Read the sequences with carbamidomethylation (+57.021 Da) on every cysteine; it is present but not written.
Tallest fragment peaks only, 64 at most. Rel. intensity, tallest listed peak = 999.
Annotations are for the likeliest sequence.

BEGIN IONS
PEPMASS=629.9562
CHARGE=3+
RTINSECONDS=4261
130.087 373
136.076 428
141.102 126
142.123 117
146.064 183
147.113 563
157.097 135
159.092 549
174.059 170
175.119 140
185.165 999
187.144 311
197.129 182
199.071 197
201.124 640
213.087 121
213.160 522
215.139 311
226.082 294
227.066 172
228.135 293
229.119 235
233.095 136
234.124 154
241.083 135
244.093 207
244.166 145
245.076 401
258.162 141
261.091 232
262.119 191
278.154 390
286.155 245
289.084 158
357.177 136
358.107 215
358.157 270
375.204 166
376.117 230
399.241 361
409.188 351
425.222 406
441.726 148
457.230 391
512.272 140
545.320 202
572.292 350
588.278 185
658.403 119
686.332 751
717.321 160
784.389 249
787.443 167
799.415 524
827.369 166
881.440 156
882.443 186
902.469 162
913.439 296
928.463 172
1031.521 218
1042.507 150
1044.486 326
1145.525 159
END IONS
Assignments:
- y1, 147.113
- y2, 278.154
- y3, 425.222
- y4, 572.292
- y5, 686.332
- y6, 799.415
- y7, 928.463
- y8, 1042.507
- b2, 213.160
- b4, 457.230
- b6, 717.321
- y1-NH3, 130.087
- a2, 185.165
- int(NEL), 357.177
- int(EDM-H2O), 358.107
- int(LNF), 375.204
- int(EDM), 376.117
- int(NFF), 409.188
First choice: VIEDMEENELNFFMK (99%)
Theoretical neutral mass: 1886.8430 Da
Error: +2.0 ppm
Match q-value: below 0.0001
Measured neutral mass: 1886.847 Da

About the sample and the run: The proteins had been digested by trypsin. Fragmentation by HCD.